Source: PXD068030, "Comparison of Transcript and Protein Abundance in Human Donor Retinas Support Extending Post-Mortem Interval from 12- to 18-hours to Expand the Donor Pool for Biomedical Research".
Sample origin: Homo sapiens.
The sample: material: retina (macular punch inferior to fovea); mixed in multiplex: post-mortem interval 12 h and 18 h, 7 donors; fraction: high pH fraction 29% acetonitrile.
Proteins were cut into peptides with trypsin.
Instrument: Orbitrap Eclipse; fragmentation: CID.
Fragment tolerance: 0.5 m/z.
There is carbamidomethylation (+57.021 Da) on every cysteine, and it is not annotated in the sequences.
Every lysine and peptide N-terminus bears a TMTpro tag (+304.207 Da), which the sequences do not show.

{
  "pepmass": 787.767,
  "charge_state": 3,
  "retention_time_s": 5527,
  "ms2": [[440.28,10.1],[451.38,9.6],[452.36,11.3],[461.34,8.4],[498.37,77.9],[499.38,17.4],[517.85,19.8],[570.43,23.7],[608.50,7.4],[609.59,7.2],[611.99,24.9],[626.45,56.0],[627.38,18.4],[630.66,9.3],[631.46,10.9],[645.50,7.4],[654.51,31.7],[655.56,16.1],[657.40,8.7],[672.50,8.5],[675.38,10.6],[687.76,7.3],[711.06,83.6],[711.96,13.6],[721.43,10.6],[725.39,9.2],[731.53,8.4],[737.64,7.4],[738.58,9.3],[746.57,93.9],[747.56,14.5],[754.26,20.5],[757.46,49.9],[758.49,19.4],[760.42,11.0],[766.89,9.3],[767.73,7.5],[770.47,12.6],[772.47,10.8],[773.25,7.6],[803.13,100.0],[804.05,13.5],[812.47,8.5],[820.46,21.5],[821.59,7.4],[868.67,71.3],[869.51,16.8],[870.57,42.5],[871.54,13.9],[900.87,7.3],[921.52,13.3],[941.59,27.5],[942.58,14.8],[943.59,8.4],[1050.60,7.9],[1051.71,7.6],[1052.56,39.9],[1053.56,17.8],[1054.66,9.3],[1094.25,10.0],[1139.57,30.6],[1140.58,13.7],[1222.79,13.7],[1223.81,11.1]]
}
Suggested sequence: SAEEVTMSPAIAIMQPILR
Confidence in the match: very high, 99%
PTMs: only the fixed ones | Theoretical neutral mass: 2360.2768 Da | Bonds covered: 12 of 18 | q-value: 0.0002 | Protein: Inositol 1,4,5-trisphosphate-gated calcium channel ITPR2 (ITPR2, Q14571) | Residues: 1905-1923 | Protein's organism: Homo sapiens | Precursor neutral mass: 2360.279 Da | Order not shown by the fragments: S1-E4, P9-A10, P16-L18
Peak identities: 498.37 (y_4), 499.38 (y_4 iso1), 608.50 (y_5-H2O), 611.99 (y_11++), 626.45 (y_5), 627.38 (y_5 iso1), 645.50 (b_10-H2O++), 654.51 (b_10++), 711.06 (b_11++), 721.43 (b_4), 737.64 (b_12-H2O++), 746.57 (b_12++), 757.46 (y_6), 758.49 (y_6 iso1), 803.13 (b_13++), 820.46 (b_5), 821.59 (b_5 iso1), 868.67 (b_14++), 870.57 (y_7), 871.54 (y_7 iso1), 921.52 (b_6), 941.59 (y_8), 942.58 (y_8 iso1), 1052.56 (b_7), 1053.56 (b_7 iso1), 1094.25 (b_18++), 1139.57 (b_8), 1140.58 (b_8 iso1), 1222.79 (y_11), 1223.81 (y_11 iso1)